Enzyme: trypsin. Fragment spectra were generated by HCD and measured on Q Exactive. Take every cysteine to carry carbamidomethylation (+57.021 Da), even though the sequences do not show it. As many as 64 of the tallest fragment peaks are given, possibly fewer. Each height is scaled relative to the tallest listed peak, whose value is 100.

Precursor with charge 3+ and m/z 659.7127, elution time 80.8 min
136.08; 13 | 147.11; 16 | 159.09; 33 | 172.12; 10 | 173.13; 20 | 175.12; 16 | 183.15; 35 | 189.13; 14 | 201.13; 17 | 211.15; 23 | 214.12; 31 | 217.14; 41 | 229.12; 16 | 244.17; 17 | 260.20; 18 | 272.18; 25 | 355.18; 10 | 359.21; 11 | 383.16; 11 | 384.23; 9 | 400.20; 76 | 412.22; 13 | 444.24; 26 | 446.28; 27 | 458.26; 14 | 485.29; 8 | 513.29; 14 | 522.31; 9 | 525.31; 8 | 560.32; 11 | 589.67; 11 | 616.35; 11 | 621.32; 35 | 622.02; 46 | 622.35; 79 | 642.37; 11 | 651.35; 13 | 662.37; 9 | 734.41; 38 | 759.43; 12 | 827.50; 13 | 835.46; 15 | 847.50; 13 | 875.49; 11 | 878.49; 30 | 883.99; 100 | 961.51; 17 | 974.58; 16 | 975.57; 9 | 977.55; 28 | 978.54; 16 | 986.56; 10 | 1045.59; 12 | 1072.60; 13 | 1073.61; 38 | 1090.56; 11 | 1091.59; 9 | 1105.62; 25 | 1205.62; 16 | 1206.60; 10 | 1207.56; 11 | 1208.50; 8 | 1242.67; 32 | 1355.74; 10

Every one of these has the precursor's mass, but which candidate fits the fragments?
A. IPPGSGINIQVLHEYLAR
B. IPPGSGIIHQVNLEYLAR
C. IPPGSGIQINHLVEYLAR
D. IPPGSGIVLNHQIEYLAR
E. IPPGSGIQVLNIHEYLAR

The answer is B. In terms of matched b and y ions, the counts are 9 for A, 11 for B, 9 for C, 8 for D and 8 for E.

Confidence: 99%
Explained peaks:
- 175.12: y1
- 522.31: y4
- 651.35: y5
- 878.49: y7
- 977.55: y8
- 1105.62: y9
- 1242.67: y10
- 1355.74: y11
- 835.46: y15 2+
- 883.99: y16 2+
- 211.15: b2
- 183.15: a2
- 525.31: PGSGII internal
- 136.08: imm(Y)